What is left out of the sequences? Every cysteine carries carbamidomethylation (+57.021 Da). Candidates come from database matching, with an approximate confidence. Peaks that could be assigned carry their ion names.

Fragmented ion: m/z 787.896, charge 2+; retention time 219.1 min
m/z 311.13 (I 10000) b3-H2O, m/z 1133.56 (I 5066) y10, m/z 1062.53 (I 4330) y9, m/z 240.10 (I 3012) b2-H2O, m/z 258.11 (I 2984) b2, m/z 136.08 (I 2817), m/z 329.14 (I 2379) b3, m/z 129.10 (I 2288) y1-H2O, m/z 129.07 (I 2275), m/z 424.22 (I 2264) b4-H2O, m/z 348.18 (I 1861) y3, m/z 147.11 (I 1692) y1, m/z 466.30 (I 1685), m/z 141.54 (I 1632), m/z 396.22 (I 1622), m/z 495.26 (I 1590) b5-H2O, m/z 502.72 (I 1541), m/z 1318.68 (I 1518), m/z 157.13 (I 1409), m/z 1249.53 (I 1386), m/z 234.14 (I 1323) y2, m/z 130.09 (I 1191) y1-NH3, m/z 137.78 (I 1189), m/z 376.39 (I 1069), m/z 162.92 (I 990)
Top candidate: EQALACLNDVINSK [very strong, 99%]
Mods: only the fixed ones
Molecular formula: C65H111N19O24S
Protein: eIF3a PCI domain-containing protein (TRIADDRAFT_50583, B3S2S1)

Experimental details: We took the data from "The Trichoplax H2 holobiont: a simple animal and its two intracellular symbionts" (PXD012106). The origin of the sample is Trichoplax sp. H2. The sample: material: whole animals. The peptides result from digestion with trypsin. Run on Q Exactive, fragmented with HCD.